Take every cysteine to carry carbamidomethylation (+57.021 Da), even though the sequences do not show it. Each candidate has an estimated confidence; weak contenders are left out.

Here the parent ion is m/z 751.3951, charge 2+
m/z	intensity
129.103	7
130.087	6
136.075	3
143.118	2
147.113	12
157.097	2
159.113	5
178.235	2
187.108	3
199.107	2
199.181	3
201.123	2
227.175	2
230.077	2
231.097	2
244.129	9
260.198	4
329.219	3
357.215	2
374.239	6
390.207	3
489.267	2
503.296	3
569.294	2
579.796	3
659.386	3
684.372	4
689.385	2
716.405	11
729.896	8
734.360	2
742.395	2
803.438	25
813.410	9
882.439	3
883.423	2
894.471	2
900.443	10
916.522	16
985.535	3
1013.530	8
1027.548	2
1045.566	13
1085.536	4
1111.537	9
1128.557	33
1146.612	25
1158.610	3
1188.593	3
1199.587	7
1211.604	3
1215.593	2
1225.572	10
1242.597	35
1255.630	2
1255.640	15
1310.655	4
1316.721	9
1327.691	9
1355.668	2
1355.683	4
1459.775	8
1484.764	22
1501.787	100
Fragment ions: 129.10 is a1, 130.09 is y1-NH3, 147.11 is y1, 157.10 is b1, 260.20 is y2, 357.22 is y3-NH3, 374.24 is y3, 489.27 is y4, 684.37 is b5, 689.39 is y6, 742.40 is precursor-H2O²⁺, 813.41 is b6, 882.44 is b7-H2O, 883.42 is b7-NH3, 900.44 is b7, 985.54 is a8, 1013.53 is b8, 1111.54 is b9-NH3, 1128.56 is b9, 1215.59 is y10-NH3, 1225.57 is b10-NH3, 1242.60 is b10, 1327.69 is y11-H2O, 1355.68 is b11, 1501.79 is precursor
Likeliest peptide: [Carbamyl]-LLREEESLDNIK (favoured)
Observed mass: 1500.776 Da

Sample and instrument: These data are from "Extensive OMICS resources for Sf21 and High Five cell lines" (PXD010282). Organisms in this study: Spodoptera frugiperda and Trichoplusia ni. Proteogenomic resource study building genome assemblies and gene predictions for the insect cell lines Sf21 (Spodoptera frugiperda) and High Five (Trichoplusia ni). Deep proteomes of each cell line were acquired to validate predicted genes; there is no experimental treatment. Experimental condition: strain: High Five; material: cells; extract: tryptic peptides, high pH reversed-phase prefractionated; method: MaxQuant Andromeda peak list, HCD FTMS. The protein sample was treated with trypsin for digestion. The software merged each recognised isotope cluster into one peak at charge 1.